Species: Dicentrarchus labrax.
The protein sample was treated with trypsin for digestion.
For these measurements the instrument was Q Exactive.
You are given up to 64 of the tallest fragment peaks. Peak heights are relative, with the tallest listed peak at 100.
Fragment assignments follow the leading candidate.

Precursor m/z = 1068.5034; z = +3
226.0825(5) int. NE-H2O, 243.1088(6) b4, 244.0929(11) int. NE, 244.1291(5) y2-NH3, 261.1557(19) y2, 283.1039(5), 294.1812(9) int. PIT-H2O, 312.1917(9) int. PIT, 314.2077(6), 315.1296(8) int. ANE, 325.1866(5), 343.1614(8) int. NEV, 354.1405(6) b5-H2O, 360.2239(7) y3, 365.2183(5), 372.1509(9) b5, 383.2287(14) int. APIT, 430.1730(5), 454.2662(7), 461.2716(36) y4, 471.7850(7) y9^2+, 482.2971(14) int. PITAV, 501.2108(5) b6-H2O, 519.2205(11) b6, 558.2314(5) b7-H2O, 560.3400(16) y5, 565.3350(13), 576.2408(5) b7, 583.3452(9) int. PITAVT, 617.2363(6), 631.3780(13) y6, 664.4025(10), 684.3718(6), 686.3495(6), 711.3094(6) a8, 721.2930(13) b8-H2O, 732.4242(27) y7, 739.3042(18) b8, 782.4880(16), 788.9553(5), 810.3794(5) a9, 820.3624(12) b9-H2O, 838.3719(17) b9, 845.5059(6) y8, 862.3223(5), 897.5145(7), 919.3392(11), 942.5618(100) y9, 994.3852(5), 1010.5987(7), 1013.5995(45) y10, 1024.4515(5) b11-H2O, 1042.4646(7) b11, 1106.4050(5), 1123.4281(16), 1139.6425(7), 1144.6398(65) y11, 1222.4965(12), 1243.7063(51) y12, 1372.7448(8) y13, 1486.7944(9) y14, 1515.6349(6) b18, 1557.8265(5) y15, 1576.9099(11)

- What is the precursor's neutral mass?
  3202.488 Da. Working: subtract the proton mass 1.00728 from the m/z, then multiply by 3.

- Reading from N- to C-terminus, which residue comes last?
  Lysine (K)

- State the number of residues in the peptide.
  It contains 34 residues.

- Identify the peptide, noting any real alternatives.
  GGGAEFGYVGFGGGMGGGMANEVMAPITAVTVNK
Certainty: secure
Other candidates: -

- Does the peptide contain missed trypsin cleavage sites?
  No, none.